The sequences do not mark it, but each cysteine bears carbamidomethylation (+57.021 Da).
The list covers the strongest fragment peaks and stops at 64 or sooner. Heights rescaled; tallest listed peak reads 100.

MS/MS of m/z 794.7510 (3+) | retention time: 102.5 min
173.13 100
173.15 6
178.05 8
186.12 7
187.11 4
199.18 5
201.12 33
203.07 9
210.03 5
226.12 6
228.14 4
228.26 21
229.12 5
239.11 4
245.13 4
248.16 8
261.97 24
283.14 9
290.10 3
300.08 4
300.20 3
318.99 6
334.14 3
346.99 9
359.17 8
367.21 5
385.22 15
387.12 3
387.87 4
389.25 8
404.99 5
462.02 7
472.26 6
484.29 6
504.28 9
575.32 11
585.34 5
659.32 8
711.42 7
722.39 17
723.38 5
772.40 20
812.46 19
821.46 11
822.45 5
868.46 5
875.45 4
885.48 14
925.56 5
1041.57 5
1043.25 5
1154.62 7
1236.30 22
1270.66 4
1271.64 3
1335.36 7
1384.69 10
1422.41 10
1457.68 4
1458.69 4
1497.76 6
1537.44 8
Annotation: 248.16 is y2; 385.22 is y3; 484.29 is y4; 711.42 is y6; 812.46 is y7; 925.56 is y8; 1154.62 is y11; 1384.69 is y13; 1497.76 is y14; 659.32 is b6; 772.40 is b7; 885.48 is b8; 1457.68 is b14; 367.21 is y3-18; 283.14 is b3-18; 868.46 is b8-17; 359.17 is int(PFN); 472.26 is int(PFNL); 585.34 is int(PFNLL); 1458.69 is b14+i
Peptide candidates: {"DGKPFNLLLDDGGDLTNLVHTK": "99%"}
PTMs: none | Precursor error: +3.6 ppm | Explained intensity: 29% | Cleavages seen: 11 of 21 | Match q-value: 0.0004 | Residues the ladder does not order: D1-N6, G12-D14, N17-L18, T21-K22

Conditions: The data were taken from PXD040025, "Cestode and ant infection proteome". Sample: Temnothorax nylanderi. Protease used: trypsin. Peptides were fragmented with HCD and the spectra were recorded on Q Exactive HF.